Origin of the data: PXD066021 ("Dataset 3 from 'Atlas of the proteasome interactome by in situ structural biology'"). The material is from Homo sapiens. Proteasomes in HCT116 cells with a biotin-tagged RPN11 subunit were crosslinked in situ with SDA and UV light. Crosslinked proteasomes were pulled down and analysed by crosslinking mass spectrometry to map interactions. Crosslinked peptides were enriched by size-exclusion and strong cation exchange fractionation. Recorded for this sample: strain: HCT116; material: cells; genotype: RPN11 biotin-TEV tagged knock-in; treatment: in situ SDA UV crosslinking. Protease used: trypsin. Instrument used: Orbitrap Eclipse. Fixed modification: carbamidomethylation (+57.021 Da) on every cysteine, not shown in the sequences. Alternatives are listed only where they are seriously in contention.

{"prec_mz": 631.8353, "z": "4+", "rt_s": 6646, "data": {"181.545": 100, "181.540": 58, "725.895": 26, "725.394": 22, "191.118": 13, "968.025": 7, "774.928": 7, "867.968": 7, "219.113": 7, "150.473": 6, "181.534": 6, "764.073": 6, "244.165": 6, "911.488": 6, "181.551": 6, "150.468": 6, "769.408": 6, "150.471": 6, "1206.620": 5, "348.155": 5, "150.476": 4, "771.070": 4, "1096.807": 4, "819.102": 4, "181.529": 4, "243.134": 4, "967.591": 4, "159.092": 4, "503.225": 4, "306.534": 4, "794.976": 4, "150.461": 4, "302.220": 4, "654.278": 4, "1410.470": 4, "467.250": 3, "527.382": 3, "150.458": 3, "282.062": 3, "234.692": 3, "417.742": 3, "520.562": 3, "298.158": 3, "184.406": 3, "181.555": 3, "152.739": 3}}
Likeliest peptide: AFELELSWVGELTNGRHEIVPK (90%)
Molecular formula: C115H178N30O34
Calculated monoisotopic mass: 2523.3122 Da
Explained intensity: 29%
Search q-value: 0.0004
Species: Homo sapiens
Measured neutral mass: 2523.312 Da
Order taken from the database: A1-F2, L4-E5, G10-V20, P21-K22
Fragment ions: 244.165 is y2; 725.394 is y13++; 774.928 is y14++; 867.968 is y15++; 911.488 is y16++; 968.025 is y17++; 769.408 is y20+++; 219.113 is b2; 348.155 is b3; 191.118 is a2; 159.092 is imm(W); 725.895 is y13++ isotope